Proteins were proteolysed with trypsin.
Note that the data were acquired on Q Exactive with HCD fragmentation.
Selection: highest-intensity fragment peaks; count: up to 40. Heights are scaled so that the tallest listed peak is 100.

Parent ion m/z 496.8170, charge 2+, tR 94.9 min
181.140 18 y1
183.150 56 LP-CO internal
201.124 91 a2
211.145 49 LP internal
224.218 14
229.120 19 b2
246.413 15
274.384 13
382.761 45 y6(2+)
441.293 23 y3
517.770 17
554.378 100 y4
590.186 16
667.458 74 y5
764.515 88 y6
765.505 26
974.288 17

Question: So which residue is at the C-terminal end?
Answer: Arginine, written R.

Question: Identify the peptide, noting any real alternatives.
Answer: DLPLLLFR[Label:13C(6)] (prob. 0.99)

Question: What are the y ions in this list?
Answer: y1, y3, y4, y5 and y6.

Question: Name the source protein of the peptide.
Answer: D-3-phosphoglycerate dehydrogenase (PHGDH, O43175), residues 462 to 469.